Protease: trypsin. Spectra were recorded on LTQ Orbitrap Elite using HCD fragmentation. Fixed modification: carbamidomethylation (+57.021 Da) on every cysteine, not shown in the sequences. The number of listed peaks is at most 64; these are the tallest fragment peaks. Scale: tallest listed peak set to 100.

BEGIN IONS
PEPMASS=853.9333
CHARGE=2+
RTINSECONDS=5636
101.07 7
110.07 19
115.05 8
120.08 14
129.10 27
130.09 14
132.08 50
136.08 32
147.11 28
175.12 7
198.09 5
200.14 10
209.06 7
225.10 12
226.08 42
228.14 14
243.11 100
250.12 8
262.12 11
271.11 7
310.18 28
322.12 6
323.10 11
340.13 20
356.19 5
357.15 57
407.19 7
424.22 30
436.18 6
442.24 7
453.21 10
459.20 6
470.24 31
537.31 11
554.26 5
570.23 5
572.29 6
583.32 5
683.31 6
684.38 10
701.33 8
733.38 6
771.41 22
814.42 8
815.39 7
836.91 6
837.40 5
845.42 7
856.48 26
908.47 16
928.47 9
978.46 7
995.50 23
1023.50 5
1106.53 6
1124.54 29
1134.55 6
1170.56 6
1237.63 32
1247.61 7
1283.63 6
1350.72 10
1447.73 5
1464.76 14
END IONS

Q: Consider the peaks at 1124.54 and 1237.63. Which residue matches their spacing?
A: The gap amounts to 113.09; the matching residue is leucine or isoleucine (L/I) at residue mass 113.08.

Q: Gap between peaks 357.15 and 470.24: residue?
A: It works out to 113.09, which fits leucine or isoleucine (L/I) (residue mass 113.08).

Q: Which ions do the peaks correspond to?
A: y1 at 147.11, y2 at 310.18, y3 at 424.22, y4 at 537.31, y5 at 684.38, y6 at 771.41, y7 at 908.47, y8 at 995.50, y9 at 1124.54, y10 at 1237.63, y11 at 1350.72, y12 at 1464.76, b2 at 243.11, b3 at 357.15, b4 at 470.24, b5 at 583.32, b9 at 1023.50, b10 at 1170.56, y1-18 at 129.10, y1-17 at 130.09, y3-17 at 407.19, y9-18 at 1106.53, y9-17^2 at 554.26, y12-17 at 1447.73, b2-18 at 225.10, b2-17 at 226.08, b3-17 at 340.13, b4-17 at 453.21, a4 at 442.24, p-17^2 at 845.42, int(NL-28) at 200.14, int(NL) at 228.14, int(QNL) at 356.19, int(SHSF) at 459.20, immonium Q at 101.07, immonium H at 110.07, immonium F at 120.08, immonium Y at 136.08

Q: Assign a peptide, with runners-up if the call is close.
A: NQNLLESHSFINYK (confidence 99%)

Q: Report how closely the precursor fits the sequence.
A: The theoretical m/z is 853.9285, which gives an error of +5.7 ppm.

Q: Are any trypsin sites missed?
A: Zero missed sites.